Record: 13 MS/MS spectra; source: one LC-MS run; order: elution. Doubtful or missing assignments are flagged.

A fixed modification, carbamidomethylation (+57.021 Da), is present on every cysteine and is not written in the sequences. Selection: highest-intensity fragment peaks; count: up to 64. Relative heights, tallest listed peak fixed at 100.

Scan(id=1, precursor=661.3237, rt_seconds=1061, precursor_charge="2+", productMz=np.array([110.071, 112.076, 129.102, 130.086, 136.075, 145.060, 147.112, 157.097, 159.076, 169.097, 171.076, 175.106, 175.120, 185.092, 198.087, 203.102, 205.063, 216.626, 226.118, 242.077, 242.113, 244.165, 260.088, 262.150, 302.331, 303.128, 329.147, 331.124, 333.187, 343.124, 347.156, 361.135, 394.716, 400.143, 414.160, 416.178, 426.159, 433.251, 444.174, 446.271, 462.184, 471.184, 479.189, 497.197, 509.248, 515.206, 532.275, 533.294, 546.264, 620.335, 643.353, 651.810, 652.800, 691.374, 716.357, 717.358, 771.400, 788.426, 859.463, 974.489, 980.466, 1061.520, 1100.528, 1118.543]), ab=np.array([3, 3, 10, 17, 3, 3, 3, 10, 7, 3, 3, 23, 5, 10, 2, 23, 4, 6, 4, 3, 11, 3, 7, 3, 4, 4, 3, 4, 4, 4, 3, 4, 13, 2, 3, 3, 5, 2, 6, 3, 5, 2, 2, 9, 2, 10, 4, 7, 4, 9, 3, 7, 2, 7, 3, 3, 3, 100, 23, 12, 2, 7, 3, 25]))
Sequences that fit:
#1 TTGSDAPASSLASR as its M+1 isotope	99%
Modifications: none; Formula: C52H89N17O23; Monoisotopic mass: 1319.6317 Da; Explained intensity: 69%; Cleavages seen: 11 of 13
Marked peaks: 175.120 y1, 262.150 y2, 333.187 y3, 446.271 y4, 620.335 y6, 691.374 y7, 788.426 y8, 394.716 y8²⁺, 859.463 y9, 974.489 y10, 1061.520 y11, 1118.543 y12, 203.102 b2, 347.156 b4, 462.184 b5, 771.400 y8-NH3, 1100.528 y12-H2O, 185.092 b2-H2O, 242.113 b3-H2O, 329.147 b4-H2O, 444.174 b5-H2O, 515.206 b6-H2O, 175.106 a2, 145.060 int GS, 159.076 int TG, 169.097 int AP, 242.077 int GSD-H2O, 260.088 int GSD, 331.124 int GSDA, 361.135 int TGSD

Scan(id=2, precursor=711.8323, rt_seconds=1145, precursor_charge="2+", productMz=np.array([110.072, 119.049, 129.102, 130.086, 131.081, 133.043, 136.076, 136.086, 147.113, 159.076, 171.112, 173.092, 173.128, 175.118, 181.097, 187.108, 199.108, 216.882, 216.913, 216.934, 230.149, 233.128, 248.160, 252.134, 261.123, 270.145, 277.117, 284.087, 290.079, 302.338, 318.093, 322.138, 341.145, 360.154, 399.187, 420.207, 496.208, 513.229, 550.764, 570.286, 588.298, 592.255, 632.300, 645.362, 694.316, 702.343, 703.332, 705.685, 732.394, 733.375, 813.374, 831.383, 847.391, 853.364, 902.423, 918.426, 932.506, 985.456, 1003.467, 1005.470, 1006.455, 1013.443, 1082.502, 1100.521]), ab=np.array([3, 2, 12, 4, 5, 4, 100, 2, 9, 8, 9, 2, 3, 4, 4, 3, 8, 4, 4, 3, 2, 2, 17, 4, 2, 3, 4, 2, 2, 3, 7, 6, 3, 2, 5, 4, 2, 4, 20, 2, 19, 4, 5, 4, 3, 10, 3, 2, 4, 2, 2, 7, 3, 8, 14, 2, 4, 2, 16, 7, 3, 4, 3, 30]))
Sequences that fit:
#1 SAYPTAENPAGDTK as its M+1 isotope	99%
Modifications: none; Formula: C60H92N16O24; Monoisotopic mass: 1420.6470 Da; Explained intensity: 76%; Cleavages seen: 10 of 13
Marked peaks: 147.113 y1, 248.160 y2, 420.207 y4, 588.298 y6, 702.343 y7, 831.383 y8, 902.423 y9, 1003.467 y10, 1100.521 y11, 550.764 y11²⁺, 632.300 y12²⁺, 159.076 b2, 322.138 b3, 129.102 y1-H2O, 130.086 y1-NH3, 230.149 y2-H2O, 570.286 y6-H2O, 813.374 y8-H2O, 985.456 y10-H2O, 1082.502 y11-H2O, 131.081 a2, 171.112 int PT-CO, 173.092 int TA, 181.097 int PT-H2O, 199.108 int PT, 233.128 int YP-CO, 252.134 int PTA-H2O, 261.123 int YP, 270.145 int PTA, 341.145 int ENP, 399.187 int PTAE, 513.229 int PTAEN, 136.076 Y immonium

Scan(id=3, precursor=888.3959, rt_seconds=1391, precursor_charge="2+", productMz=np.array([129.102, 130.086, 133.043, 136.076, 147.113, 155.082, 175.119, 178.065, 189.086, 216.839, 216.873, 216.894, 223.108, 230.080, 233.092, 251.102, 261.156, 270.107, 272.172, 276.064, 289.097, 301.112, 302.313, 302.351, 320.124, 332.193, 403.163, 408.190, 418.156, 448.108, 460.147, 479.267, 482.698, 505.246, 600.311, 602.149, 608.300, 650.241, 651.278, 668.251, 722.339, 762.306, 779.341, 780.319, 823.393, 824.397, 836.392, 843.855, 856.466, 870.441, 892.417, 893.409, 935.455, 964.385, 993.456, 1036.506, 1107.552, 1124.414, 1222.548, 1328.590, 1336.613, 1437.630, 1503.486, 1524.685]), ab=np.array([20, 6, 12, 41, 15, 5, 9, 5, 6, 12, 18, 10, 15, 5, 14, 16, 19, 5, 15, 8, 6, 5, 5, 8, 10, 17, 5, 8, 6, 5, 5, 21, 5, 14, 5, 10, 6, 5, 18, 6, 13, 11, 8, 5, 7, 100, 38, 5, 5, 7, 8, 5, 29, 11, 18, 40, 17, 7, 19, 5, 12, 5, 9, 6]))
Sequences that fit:
#1 YSSTNDATVNNEFANK as its M+1 isotope	99%
Modifications: none; Formula: C74H111N21O30; Monoisotopic mass: 1773.7806 Da; Explained intensity: 47%; Cleavages seen: 12 of 15
Marked peaks: 147.113 y1, 261.156 y2, 332.193 y3, 479.267 y4, 608.300 y5, 722.339 y6, 836.392 y7, 935.455 y8, 1036.506 y9, 1107.552 y10, 1336.613 y12, 1524.685 y14, 251.102 b2, 668.251 b6, 129.102 y1-H2O, 130.086 y1-NH3, 233.092 b2-H2O, 320.124 b3-H2O, 650.241 b6-H2O, 223.108 a2, 189.086 int ST, 301.112 int NDA, 418.156 int STND, 136.076 Y immonium

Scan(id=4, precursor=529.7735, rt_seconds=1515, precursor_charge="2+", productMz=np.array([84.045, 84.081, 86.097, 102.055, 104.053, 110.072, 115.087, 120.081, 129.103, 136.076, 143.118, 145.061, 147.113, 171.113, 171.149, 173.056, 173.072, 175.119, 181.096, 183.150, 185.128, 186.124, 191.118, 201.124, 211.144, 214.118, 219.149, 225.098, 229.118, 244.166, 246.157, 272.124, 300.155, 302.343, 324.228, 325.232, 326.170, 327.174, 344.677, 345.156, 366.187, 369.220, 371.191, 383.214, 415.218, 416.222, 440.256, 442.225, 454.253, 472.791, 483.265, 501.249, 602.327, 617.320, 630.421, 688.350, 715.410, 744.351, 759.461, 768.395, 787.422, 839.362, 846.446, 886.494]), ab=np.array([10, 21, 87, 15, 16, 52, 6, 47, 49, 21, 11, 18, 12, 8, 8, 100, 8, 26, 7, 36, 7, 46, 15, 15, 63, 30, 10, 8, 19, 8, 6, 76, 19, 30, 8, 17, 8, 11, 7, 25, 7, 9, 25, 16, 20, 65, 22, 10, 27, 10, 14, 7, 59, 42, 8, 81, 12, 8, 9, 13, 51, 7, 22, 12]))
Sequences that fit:
#1 [Carbamyl]-EVVAYAHAR	90%
Modifications: carbamylation on the N-terminus; Formula: C46H71N15O14; Monoisotopic mass: 1057.5305 Da; Explained intensity: 39%; Cleavages seen: 8 of 8
Marked peaks: 175.119 y1, 246.157 y2, 383.214 y3, 454.253 y4, 617.320 y5, 688.350 y6, 344.677 y6²⁺, 787.422 y7, 886.494 y8, 173.056 b1, 272.124 b2, 371.191 b3, 442.225 b4, 366.187 y3-NH3, 145.061 a1, 84.045 E-H2O immonium, 102.055 E immonium, 110.072 H immonium, 136.076 Y immonium

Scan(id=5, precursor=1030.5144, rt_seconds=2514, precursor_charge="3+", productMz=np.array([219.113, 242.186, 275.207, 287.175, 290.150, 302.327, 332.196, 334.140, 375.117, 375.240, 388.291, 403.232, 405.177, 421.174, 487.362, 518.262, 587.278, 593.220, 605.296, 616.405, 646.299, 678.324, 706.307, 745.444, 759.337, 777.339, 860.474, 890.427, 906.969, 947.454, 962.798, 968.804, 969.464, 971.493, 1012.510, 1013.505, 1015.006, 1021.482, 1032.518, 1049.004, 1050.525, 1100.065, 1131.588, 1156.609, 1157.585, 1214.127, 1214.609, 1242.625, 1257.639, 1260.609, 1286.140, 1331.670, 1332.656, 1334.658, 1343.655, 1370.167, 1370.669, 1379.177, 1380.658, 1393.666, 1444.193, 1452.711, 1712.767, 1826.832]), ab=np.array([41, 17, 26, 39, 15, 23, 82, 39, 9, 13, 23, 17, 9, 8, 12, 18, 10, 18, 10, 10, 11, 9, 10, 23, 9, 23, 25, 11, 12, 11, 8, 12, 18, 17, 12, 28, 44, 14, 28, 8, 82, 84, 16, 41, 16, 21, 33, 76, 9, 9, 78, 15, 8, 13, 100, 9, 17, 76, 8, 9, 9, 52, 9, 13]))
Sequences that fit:
#1 LAFADSGDIVASERPVEAEVGDDEEVLKK as its M+1 isotope	99%
Modifications: none; Formula: C133H214N34O50; Monoisotopic mass: 3087.5248 Da; Explained intensity: 80%; Cleavages seen: 21 of 28
Marked peaks: 275.207 y2, 388.291 y3, 487.362 y4, 616.405 y5, 745.444 y6, 860.474 y7, 1032.518 y9, 1131.588 y10, 1331.670 y12, 906.969 y16²⁺, 971.493 y17²⁺, 1015.006 y18²⁺, 1050.525 y19²⁺, 1100.065 y20²⁺, 1156.609 y21²⁺, 1214.127 y22²⁺, 1242.625 y23²⁺, 1286.140 y24²⁺, 1343.655 y25²⁺, 1379.177 y26²⁺, 1452.711 y27²⁺, 968.804 y27³⁺, 332.196 b3, 403.232 b4, 518.262 b5, 605.296 b6, 777.339 b8, 890.427 b9, 1334.658 y25-H2O²⁺, 1370.167 y26-H2O²⁺, 1370.669 y26-NH3²⁺, 1444.193 y27-NH3²⁺, 587.278 b6-H2O, 759.337 b8-H2O, 1049.004 b21-NH3²⁺, 375.240 a4, 219.113 int AF, 242.186 int LK, 290.150 int AFA, 334.140 int FAD, 375.117 int DSGD, 405.177 int AFAD, 421.174 int FADS

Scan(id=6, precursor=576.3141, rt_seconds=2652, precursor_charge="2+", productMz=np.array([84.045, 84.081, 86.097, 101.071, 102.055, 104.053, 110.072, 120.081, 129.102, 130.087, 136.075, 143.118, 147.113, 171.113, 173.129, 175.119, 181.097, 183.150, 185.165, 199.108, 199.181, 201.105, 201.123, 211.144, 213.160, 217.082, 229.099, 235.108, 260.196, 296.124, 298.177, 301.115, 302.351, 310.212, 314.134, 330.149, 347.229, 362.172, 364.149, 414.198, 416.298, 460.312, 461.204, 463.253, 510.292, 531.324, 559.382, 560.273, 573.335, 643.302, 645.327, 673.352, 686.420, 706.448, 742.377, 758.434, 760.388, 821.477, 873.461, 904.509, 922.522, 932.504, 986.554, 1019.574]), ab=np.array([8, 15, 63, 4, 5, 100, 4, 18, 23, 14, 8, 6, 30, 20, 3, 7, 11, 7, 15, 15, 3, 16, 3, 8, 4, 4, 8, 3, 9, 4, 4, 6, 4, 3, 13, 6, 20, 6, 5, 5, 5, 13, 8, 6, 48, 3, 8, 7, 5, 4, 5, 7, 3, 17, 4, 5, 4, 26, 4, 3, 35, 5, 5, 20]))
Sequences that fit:
#1 MPTDFVLSIK as its M+1 isotope	99%
Modifications: none; Formula: C53H87N11O15S; Monoisotopic mass: 1149.6104 Da; Explained intensity: 81%; Cleavages seen: 9 of 9
Marked peaks: 147.113 y1, 260.196 y2, 347.229 y3, 460.312 y4, 559.382 y5, 706.448 y6, 821.477 y7, 922.522 y8, 1019.574 y9, 510.292 y9²⁺, 229.099 b2, 330.149 b3, 129.102 y1-H2O, 130.087 y1-NH3, 904.509 y8-H2O, 201.105 a2, 171.113 int PT-CO, 173.129 int LS-CO, 181.097 int PT-H2O, 185.165 int VL-CO, 199.108 int PT, 201.123 int LS, 213.160 int VL, 217.082 int TD, 296.124 int PTD-H2O, 314.134 int PTD, 362.172 int DFV, 364.149 int TDF, 461.204 int PTDF, 560.273 int PTDFV, 673.352 int PTDFVL, 84.081 K-NH3 immonium, 86.097 L/I immonium, 104.053 M immonium, 120.081 F immonium

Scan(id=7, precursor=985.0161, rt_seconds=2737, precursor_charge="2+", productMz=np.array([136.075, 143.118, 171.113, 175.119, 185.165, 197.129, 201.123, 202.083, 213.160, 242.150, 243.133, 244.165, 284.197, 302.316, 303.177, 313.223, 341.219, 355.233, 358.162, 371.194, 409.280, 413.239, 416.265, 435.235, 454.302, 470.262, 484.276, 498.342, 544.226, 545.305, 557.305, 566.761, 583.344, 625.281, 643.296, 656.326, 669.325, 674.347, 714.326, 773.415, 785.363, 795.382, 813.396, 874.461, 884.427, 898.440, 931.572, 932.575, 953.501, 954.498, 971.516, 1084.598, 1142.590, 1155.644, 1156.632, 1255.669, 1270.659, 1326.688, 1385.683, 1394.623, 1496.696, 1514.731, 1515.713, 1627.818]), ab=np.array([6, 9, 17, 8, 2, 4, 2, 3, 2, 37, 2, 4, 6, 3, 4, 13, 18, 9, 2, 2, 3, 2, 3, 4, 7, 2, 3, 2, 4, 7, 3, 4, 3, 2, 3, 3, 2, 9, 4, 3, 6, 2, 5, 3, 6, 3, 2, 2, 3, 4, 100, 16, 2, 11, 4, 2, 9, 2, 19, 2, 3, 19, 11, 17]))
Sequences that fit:
#1 AVAVLEDDALPTVEEIQR as its M+1 isotope	99%
Modifications: none; Formula: C85H142N22O31; Monoisotopic mass: 1967.0211 Da; Explained intensity: 77%; Cleavages seen: 16 of 17
Marked peaks: 175.119 y1, 303.177 y2, 416.265 y3, 545.305 y4, 674.347 y5, 773.415 y6, 874.461 y7, 971.516 y8, 1084.598 y9, 1155.644 y10, 1270.659 y11, 1385.683 y12, 1514.731 y13, 1627.818 y14, 171.113 b2, 242.150 b3, 341.219 b4, 454.302 b5, 583.344 b6, 813.396 b8, 884.427 b9, 953.501 y8-H2O, 954.498 y8-NH3, 795.382 b8-H2O, 143.118 a2, 313.223 a4, 185.165 int VL-CO, 201.123 int TV, 213.160 int VL, 243.133 int LE, 284.197 int AVL, 358.162 int LED, 371.194 int EIQ, 413.239 int AVLE

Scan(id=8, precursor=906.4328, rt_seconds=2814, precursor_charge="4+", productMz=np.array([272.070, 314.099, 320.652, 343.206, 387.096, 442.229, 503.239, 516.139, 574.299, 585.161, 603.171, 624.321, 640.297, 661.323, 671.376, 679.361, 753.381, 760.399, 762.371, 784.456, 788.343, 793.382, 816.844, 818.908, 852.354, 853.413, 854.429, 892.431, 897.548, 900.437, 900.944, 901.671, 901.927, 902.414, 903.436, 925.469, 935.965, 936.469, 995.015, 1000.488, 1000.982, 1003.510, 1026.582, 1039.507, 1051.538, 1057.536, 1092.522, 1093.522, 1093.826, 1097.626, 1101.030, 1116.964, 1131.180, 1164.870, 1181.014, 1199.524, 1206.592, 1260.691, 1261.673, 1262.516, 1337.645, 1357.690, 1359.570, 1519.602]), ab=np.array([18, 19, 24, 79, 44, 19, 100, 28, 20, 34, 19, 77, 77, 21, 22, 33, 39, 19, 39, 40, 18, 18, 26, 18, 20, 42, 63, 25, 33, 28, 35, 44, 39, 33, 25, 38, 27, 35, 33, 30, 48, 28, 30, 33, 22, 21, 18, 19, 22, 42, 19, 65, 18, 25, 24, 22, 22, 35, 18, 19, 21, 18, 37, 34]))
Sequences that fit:
#1 KTIEQALIEAYKGDDELALCCCNATLHCPAR as its M+2 isotope	80%
#2 KTIEQAIIEAYKGDDELALCCCNATLHCPAR as its M+2 isotope	20%
Marked peaks (best match): 343.206 y3, 503.239 y4, 640.297 y5, 320.652 y5²⁺, 753.381 y6, 854.429 y7, 925.469 y8, 1039.507 y9, 1199.524 y10, 1359.570 y11, 1519.602 y12, 816.844 y13²⁺, 852.354 y14²⁺, 1116.964 y19²⁺, 1181.014 y20²⁺, 1131.180 y29³⁺, 1164.870 y30³⁺, 671.376 b6, 784.456 b7, 897.548 b8, 1026.582 b9, 1097.626 b10, 1260.691 b11, 995.015 b18²⁺, 901.671 p-NH3⁴⁺, 442.229 int IEQA, 901.927 p-NH3⁴⁺ isotope

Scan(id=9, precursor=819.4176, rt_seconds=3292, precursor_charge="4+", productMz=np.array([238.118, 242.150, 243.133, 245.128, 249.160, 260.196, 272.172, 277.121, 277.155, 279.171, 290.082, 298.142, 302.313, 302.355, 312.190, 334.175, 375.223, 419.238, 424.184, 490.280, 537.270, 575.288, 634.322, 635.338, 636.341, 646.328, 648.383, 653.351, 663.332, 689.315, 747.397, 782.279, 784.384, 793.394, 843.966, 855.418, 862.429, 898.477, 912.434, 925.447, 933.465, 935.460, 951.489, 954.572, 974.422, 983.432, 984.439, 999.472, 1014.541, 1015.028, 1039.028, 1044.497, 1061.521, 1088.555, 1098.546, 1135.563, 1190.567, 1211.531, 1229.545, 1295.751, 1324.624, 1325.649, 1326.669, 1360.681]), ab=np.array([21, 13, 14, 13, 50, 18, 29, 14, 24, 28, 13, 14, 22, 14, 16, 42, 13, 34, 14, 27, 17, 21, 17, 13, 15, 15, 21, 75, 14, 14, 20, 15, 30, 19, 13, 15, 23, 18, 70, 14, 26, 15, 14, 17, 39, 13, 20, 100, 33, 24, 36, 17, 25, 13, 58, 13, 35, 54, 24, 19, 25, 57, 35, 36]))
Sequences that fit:
#1 KAQILTEGLNKVPYMTCEVVSGAMYAFPR as its M+1 isotope	99%
Modifications: only the fixed ones; Formula: C146H233N37O42S3; Monoisotopic mass: 3272.6396 Da; Explained intensity: 36%; Cleavages seen: 14 of 28
Marked peaks: 272.172 y2, 419.238 y3, 490.280 y4, 653.351 y5, 784.384 y6, 855.418 y7, 912.434 y8, 999.472 y9, 1098.546 y10, 1326.669 y12, 954.572 b9, 1295.751 b12, 648.383 b12²⁺, 843.966 b15²⁺, 1039.028 b18²⁺, 1088.555 b19²⁺

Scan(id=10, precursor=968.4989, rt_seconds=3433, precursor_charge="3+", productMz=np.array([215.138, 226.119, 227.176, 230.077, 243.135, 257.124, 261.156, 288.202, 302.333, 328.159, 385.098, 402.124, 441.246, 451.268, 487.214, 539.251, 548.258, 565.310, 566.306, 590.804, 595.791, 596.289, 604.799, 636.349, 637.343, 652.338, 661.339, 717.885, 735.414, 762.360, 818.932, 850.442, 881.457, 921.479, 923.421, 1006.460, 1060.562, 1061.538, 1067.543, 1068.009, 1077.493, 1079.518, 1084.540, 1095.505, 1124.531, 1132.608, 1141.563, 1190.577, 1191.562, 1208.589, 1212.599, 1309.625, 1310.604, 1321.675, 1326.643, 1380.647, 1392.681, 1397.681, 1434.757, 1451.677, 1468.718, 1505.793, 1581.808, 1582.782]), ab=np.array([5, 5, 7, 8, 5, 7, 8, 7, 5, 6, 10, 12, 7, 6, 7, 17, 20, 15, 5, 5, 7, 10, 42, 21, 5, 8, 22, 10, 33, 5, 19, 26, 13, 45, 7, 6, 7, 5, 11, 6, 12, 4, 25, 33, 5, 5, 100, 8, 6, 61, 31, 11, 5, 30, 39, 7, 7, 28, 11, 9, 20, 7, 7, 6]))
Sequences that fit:
#1 EIVSHNNETALILAANAGYADVANYLR as its M+1 isotope	99%
Modifications: none; Formula: C127H200N36O42; Monoisotopic mass: 2901.4621 Da; Explained intensity: 83%; Cleavages seen: 18 of 26
Marked peaks: 288.202 y2, 451.268 y3, 565.310 y4, 636.349 y5, 735.414 y6, 850.442 y7, 921.479 y8, 1084.540 y9, 1141.563 y10, 1212.599 y11, 1326.643 y12, 1397.681 y13, 1468.718 y14, 1581.808 y15, 243.135 b2, 923.421 b8, 1095.505 b10, 548.258 b10²⁺, 1208.589 b11, 604.799 b11²⁺, 1321.675 b12, 661.339 b12²⁺, 1434.757 b13, 717.885 b13²⁺, 1505.793 b14, 881.457 b17²⁺, 1124.531 y10-NH3, 1309.625 y12-NH3, 1380.647 y13-NH3, 1006.460 b9-H2O, 1077.493 b10-H2O, 539.251 b10-H2O²⁺, 1190.577 b11-H2O, 1191.562 b11-NH3, 595.791 b11-H2O²⁺, 596.289 b11-NH3²⁺, 652.338 b12-H2O²⁺, 215.138 a2, 227.176 int LI, 257.124 int AAN, 328.159 int AANA

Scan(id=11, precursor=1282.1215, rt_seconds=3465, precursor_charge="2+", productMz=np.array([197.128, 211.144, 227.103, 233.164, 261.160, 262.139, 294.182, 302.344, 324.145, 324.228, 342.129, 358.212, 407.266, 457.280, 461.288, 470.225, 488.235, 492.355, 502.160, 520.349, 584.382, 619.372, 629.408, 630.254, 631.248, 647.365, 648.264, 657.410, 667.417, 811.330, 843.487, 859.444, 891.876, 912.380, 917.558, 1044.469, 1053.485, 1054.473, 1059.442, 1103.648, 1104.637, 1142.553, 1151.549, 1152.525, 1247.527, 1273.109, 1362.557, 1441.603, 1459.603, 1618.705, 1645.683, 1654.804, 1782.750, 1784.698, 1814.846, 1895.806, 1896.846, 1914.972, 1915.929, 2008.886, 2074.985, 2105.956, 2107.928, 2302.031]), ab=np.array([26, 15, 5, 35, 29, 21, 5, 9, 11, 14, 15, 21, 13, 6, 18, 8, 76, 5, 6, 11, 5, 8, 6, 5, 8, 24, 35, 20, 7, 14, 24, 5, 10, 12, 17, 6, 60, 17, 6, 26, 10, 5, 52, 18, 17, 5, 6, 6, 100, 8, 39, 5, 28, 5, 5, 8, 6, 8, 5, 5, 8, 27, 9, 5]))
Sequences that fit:
#1 FIPVPLLHWPDSTFTYCPEDK as its M+1 isotope	99%
Modifications: only the fixed ones; Formula: C122H172N26O33S; Monoisotopic mass: 2561.2301 Da; Explained intensity: 85%; Cleavages seen: 16 of 20
Marked peaks: 262.139 y2, 488.235 y4, 648.264 y5, 811.330 y6, 912.380 y7, 1059.442 y8, 1247.527 y10, 1362.557 y11, 1459.603 y12, 1645.683 y13, 1782.750 y14, 891.876 y14²⁺, 1895.806 y15, 2008.886 y16, 2105.956 y17, 1053.485 y17²⁺, 1151.549 y19²⁺, 261.160 b2, 358.212 b3, 457.280 b4, 667.417 b6, 917.558 b8, 1103.648 b9, 1914.972 b16, 2074.985 b17, 470.225 y4-H2O, 630.254 y5-H2O, 1441.603 y12-H2O, 1044.469 y17-H2O²⁺, 1142.553 y19-H2O²⁺, 233.164 a2, 1273.109 p-NH3²⁺, 197.128 int PV, 211.144 int IP, 227.103 int PE, 294.182 int PVP, 324.145 int HW, 324.228 int PLL, 342.129 int PED, 407.266 int IPVP, 461.288 int PLLH, 502.160 int CPED, 520.349 int PVPLL, 647.365 int PLLHW, 657.410 int PVPLLH

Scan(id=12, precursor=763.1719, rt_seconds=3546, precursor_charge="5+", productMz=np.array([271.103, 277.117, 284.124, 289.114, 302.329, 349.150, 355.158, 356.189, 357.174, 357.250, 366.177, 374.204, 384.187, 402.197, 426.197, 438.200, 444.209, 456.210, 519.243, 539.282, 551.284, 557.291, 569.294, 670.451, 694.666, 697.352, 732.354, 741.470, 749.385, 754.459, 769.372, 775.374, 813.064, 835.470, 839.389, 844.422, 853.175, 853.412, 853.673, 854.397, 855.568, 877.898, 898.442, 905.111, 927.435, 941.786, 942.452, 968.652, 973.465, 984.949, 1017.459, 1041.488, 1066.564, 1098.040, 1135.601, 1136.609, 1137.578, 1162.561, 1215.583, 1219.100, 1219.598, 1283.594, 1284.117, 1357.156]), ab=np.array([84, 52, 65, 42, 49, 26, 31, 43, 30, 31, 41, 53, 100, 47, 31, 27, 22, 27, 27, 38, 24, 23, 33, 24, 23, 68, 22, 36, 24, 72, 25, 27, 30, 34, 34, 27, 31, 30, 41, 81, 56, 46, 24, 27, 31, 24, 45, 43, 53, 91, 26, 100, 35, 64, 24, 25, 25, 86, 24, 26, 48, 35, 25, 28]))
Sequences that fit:
#1 GSGSIPADATLQFEIELLDVVEKDHEYPHTNEEK as its M+1 isotope	85%
#2 another sequence or form	15%
Modifications: none; Formula: C167H256N42O60; Monoisotopic mass: 3809.8272 Da; Explained intensity: 54%; Cleavages seen: 14 of 33
Marked peaks: 519.243 y4, 854.397 y7, 1017.459 y8, 877.898 y14²⁺, 927.435 y15²⁺, 984.949 y16²⁺, 1041.488 y17²⁺, 694.666 y17³⁺, 1098.040 y18²⁺, 732.354 y18³⁺, 1162.561 y19²⁺, 775.374 y19³⁺, 1219.100 y20²⁺, 813.064 y20³⁺, 1283.594 y21²⁺, 1357.156 y22²⁺, 905.111 y22³⁺, 289.114 b4, 402.197 b5, 271.103 b4-H2O, 384.187 b5-H2O, 839.389 b10-H2O, 374.204 a5, 277.117 int FE, 284.124 int PAD, 355.158 int PADA, 456.210 int PADAT, 569.294 int PADATL, 1219.598 y20²⁺ isotope

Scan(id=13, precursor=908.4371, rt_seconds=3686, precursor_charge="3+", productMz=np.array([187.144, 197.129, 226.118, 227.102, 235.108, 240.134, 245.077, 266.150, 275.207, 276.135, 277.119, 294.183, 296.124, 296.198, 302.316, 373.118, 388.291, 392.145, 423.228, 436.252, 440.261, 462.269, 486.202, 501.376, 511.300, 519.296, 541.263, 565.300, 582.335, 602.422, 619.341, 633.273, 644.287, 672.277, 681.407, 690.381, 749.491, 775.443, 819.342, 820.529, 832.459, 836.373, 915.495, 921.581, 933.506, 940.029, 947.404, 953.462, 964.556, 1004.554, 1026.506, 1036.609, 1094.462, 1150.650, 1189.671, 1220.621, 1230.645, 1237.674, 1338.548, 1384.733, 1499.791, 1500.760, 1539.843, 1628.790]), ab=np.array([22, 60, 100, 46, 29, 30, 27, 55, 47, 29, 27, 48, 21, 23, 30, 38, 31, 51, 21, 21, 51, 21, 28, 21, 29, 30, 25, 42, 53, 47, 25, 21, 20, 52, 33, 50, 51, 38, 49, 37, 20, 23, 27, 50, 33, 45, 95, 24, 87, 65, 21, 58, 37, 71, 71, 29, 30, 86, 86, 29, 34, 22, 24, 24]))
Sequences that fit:
#1 WPDCIFQFEDFSNDTAFTLLKK as its M+1 isotope	95%
Modifications: only the fixed ones; Formula: C127H180N28O37S; Monoisotopic mass: 2721.2785 Da; Explained intensity: 42%; Cleavages seen: 16 of 21
Marked peaks: 275.207 y2, 388.291 y3, 501.376 y4, 602.422 y5, 749.491 y6, 820.529 y7, 921.581 y8, 1036.609 y9, 1150.650 y10, 1237.674 y11, 619.341 y11²⁺, 1384.733 y12, 1499.791 y13, 1628.790 y14, 672.277 b5, 819.342 b6, 947.404 b7, 1094.462 b8, 1338.548 b10, 644.287 a5, 373.118 int PDC, 392.145 int FED, 486.202 int PDCI, 633.273 int PDCIF

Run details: Species sampled: Giardia duodenalis assemblage B. The sample: strain: WBC6; material: trophozoites; genotype: wild type (untransfected); medium: modified TYI-S-33. Enzyme: trypsin. MS2 spectra: HCD, acquired on Q Exactive HF.